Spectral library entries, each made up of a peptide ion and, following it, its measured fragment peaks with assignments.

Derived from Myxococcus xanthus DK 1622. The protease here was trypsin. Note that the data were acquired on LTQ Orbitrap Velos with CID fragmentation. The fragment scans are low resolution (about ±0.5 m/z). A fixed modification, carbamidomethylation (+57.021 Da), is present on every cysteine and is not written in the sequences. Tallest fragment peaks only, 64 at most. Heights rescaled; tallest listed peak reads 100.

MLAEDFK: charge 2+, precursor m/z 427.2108
172.02 ... 7
175.13 ... 4
199.06 ... 2
215.19 ... 2
217.06 ... 46 [a2]
218.04 ... 3
235.01 ... 21
236.03 ... 9
237.05 ... 2
245.04 ... 30 [b2]
246.01 ... 4
263.06 ... 15
264.03 ... 9
288.04 ... 2
294.17 ... 25 [y2]
295.14 ... 2
297.95 ... 2
299.07 ... 2
312.20 ... 4
314.11 ... 5
316.31 ... 7
328.05 ... 3
336.15 ... 2
339.08 ... 2
356.12 ... 3
359.15 ... 3
360.17 ... 3
362.24 ... 4
367.15 ... 4
378.04 ... 4
379.13 ... 3
381.23 ... 4
382.12 ... 2
383.19 ... 3
397.26 ... 2
399.17 ... 10
403.44 ... 4
404.45 ... 2
405.18 ... 2
408.12 ... 2
409.22 ... 35 [y3]
410.24 ... 8 [y3+i]
411.35 ... 2
416.97 ... 2
417.69 ... 24
418.61 ... 12
474.25 ... 5
475.25 ... 8
506.13 ... 3
517.32 ... 2
518.14 ... 3
520.03 ... 2
538.20 ... 7 [y4]
553.41 ... 3
560.28 ... 25 [b5]
561.31 ... 4 [b5+i]
589.30 ... 26
590.27 ... 43
591.26 ... 11
592.32 ... 2
609.25 ... 100 [y5]
610.22 ... 25 [y5+i]
722.38 ... 22 [y6]
723.41 ... 7 [y6+i]
Confidence: 99%

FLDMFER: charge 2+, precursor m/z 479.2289
175.21 ... 2 [y1]
219.24 ... 3
227.11 ... 3
233.16 ... 39 [a2]
234.18 ... 5
246.20 ... 3
261.18 ... 29 [b2]
262.10 ... 4
296.18 ... 3
297.27 ... 3
304.31 ... 4 [y2]
348.26 ... 3 [a3]
365.21 ... 7
366.24 ... 9
376.19 ... 12 [b3]
377.29 ... 2 [b3+i]
378.25 ... 3
379.20 ... 3
380.15 ... 3
382.28 ... 2
392.13 ... 3
393.26 ... 4
395.22 ... 2
406.00 ... 3
407.27 ... 3
408.28 ... 10
413.42 ... 2
421.45 ... 2
422.30 ... 5
431.47 ... 3
434.06 ... 7
435.33 ... 5
436.24 ... 3
443.32 ... 4
448.28 ... 3
450.30 ... 7
451.24 ... 24 [y3]
452.21 ... 3 [y3+i]
456.54 ... 5
460.27 ... 8
461.25 ... 19
462.25 ... 12
463.84 ... 2
466.61 ... 3
469.15 ... 2
469.78 ... 16
470.58 ... 7
561.50 ... 2
582.24 ... 13 [y4]
583.32 ... 4 [y4+i]
586.26 ... 3
627.46 ... 3
628.65 ... 2
642.36 ... 3
657.58 ... 5
697.37 ... 100 [y5]
698.43 ... 29 [y5+i]
729.45 ... 3
730.43 ... 6
731.53 ... 3
783.36 ... 3 [b6]
810.40 ... 6 [y6]
811.47 ... 2 [y6+i]
843.47 ... 8
Confidence: 99%